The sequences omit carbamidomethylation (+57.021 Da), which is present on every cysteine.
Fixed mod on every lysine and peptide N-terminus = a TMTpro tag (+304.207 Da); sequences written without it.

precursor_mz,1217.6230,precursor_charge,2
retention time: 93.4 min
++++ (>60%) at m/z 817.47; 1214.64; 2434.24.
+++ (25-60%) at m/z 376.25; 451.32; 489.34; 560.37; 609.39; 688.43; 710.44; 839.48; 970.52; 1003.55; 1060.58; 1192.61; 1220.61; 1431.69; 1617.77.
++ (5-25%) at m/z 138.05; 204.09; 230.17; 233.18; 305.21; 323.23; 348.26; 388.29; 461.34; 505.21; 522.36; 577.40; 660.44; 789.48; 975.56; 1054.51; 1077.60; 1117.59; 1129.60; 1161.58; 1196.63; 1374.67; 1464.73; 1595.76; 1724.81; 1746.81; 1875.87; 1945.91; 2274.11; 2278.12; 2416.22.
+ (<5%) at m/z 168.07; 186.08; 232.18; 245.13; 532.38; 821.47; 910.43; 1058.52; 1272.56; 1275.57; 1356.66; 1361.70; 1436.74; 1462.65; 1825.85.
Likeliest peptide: ALAQEWGCPFMETSAK
Posterior probability: 0.99
PTMs: only the fixed ones; Molecular formula: C96[13C]14H170N22[15N]4O31S2; Error: -0.1 ppm; Share of listed intensity explained: 84%; Backbone bonds with an ion: 15 of 15; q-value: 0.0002; Organism: Rattus norvegicus; Stretches of unproven order: none
Labelled peaks: 451.32: y1, 522.36: y2, 609.39: y3, 710.44: y4, 839.48: y5, 970.52: y6, 1117.59: y7, 1214.64: y8, 1374.67: y9, 1431.69: y10, 1617.77: y11, 1746.81: y12, 1945.91: y14, 376.25: b1, 489.34: b2, 560.37: b3, 688.43: b4, 817.47: b5, 1003.55: b6, 1060.58: b7, 1220.61: b8, 1464.73: b10, 1595.76: b11, 1724.81: b12, 1825.85: b13, 821.47: y5-18, 1196.63: y8-18, 1356.66: y9-18, 348.26: a1, 461.34: a2, 532.38: a3, 660.44: a4, 789.48: a5, 975.56: a6, 1192.61: a8, 1436.74: a10, 2434.24: p, 245.13: internal PF, 505.21: internal PFME, 305.21: intact tag

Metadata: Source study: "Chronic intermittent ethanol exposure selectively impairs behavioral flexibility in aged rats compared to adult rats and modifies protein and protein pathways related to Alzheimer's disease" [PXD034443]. The material is from Rattus norvegicus. Recorded for this sample: material: hippocampus; time: young adult (8 weeks old at start); tmt mix: ethanol gavage and water gavage rats; fraction: 7. Protein cleavage by trypsin. MS/MS acquired on Q Exactive HF.